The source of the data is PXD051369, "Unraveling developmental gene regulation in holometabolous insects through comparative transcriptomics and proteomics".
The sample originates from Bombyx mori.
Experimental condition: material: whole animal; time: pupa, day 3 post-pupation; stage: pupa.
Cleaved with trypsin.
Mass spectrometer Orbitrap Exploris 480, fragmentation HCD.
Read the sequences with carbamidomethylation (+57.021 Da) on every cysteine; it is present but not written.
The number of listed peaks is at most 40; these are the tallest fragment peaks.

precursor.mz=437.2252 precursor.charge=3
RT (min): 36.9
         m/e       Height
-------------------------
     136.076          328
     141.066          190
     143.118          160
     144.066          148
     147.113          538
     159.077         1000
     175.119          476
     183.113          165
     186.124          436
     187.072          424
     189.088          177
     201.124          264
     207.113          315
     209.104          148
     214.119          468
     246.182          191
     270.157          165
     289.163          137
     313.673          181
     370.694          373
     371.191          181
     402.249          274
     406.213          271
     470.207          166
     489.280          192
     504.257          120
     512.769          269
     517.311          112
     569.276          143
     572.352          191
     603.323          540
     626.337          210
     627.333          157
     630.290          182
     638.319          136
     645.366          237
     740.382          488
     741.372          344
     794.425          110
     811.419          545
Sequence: DAVNVAHNSINR
ID confidence: confident, 99%
Molecular formula: C53H88N20O19 | Precursor mass error: +0.2 ppm | Matched intensity: 59% | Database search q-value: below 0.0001 | Source protein: Cyclin-Q (101735856, A0A8R1WER1) | Location: 92-103 | Order not shown by the fragments: D1-A2, N4-V5
Explained peaks: 159.077 [a2], 175.119 [y1], 183.113 [int. SI-H2O], 186.124 [int. VN-CO], 187.072 [b2], 201.124 [int. SI], 209.104 [int. AH], 214.119 [int. VN], 289.163 [y2], 370.694 [y6++], 402.249 [y3], 406.213 [y7++], 489.280 [y4], 504.257 [y9-NH3++], 512.769 [y9++], 603.323 [y5], 740.382 [y6], 811.419 [y7]